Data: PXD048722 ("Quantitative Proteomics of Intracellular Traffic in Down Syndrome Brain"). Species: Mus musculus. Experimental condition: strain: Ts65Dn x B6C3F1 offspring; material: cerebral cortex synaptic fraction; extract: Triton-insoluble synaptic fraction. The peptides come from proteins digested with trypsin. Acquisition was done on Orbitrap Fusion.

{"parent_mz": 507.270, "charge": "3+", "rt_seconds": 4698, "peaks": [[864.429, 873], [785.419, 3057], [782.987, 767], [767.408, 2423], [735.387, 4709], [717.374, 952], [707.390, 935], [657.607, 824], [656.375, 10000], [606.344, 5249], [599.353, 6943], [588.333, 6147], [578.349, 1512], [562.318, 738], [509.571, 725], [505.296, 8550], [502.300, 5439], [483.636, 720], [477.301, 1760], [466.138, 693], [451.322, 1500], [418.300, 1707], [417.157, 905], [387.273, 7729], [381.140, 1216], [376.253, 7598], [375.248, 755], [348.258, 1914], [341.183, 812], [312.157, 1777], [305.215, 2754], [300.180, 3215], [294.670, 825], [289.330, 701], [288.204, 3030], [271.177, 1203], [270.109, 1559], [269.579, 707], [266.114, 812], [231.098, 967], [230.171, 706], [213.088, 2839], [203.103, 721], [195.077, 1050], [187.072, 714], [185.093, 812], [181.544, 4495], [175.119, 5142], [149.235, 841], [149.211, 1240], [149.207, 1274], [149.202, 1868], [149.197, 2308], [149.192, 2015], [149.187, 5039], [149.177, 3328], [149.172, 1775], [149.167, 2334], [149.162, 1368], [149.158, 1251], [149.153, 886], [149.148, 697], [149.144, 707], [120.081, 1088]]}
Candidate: (+304.21)-AETEEGPDVLR - 0.99
Modified residues: a TMTpro tag on the N-terminus
Elemental formula: C58[13C]7H107N15[15N]2O24
Explained intensity: 67%
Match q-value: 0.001
Protein: Protein transport protein Sec23A (Sec23a, Q01405)
Taxon: Mus musculus
Order not shown by the fragments: none
Peak assignments:
175.12  y1+
185.09  int(PD-CO)
187.07  int(EG)
203.10  int(ET-CO)
213.09  int(PD)
231.10  int(ET)
270.11  int(GPD)
271.18  y2-NH3+
288.20  y2+
300.18  y5++
305.22  tag ion
312.16  int(PDV)
348.26  a1+
376.25  b1+
387.27  y3+
477.30  a2+
502.30  y4+
505.30  b2+
578.35  a3+
588.33  b3-H2O+
599.35  y5+
606.34  b3+
656.38  y6+
707.39  a4+
717.37  b4-H2O+
735.39  b4+
767.41  y7-H2O+
785.42  y7+
864.43  b5+